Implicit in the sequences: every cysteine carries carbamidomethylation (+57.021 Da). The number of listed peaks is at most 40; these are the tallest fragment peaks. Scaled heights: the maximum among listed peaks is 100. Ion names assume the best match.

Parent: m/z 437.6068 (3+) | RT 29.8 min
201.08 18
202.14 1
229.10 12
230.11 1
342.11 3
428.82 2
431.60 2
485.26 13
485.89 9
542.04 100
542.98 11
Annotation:
mz,ion
428.82,y7(2+)
485.26,y8(2+)
542.04,y9(2+)
229.10,b2
342.11,b3
201.08,a2
431.60,p-18(3+)
Suggested sequence: DIIIRPLITEK
Match probability: 90%
Competing matches: n/a
Chemical formula: C60H107N15O17
Calculated mass: 1309.7969 Da
Share of listed intensity explained: 87%
Bond coverage: 3 of 10
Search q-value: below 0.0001
Protein match: Large ribosomal subunit protein uL23 (rplW, A0A0U3FNA4)
Protein positions: 6-16
Taxon: Eubacterium limosum
Precursor neutral mass: 1309.799 Da

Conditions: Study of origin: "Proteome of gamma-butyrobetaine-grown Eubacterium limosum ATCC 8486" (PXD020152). Sample from Eubacterium limosum. Proteome of Eubacterium limosum grown on gamma-butyrobetaine to identify enzymes for its demethylation. Four biological replicate cultures were analyzed; comparison to lactate-grown cells comes from earlier datasets. Protein cleavage by trypsin. Tandem mass spectra were obtained on Orbitrap Fusion. MS2 resolution: low (0.5 m/z tolerance).